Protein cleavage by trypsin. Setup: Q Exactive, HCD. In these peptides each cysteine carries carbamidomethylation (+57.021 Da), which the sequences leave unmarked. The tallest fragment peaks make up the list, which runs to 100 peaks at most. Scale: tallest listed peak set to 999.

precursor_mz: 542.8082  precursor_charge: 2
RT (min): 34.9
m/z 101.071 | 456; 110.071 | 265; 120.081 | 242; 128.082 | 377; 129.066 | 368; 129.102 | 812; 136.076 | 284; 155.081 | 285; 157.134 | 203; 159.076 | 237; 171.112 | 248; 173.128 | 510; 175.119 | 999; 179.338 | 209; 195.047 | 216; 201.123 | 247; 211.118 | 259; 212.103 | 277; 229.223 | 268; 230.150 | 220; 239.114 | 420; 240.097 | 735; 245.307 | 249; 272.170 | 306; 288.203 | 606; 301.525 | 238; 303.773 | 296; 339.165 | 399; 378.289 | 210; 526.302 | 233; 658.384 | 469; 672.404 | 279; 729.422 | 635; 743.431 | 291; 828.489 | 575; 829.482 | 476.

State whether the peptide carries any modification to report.
Nope.

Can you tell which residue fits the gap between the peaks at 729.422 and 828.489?
For a gap of 99.067, the match is valine (V), with residue mass 99.068.

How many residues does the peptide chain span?
Number of residues: 9.

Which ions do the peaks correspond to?
- y1 +R, 175.119
- y2 +I, 288.203
- y5 +LQE, 658.384
- y6 +A, 729.422
- y7 +V, 828.489
- b2-H2O, 239.114
- b2-NH3, 240.097
- b3-NH3, 339.165
- a1, 101.071

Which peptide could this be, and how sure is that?
QQVALQEIR, confident, 99%

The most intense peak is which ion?
m/z 175.119 is y1: the last residue (R), charge 1+.

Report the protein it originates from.
Short stop, isoform H (shot, A1Z9J3), residues 7348 to 7356.

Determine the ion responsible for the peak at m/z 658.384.
m/z 658.384 represents y5, namely the last 5 residues (LQEIR), charge 1+.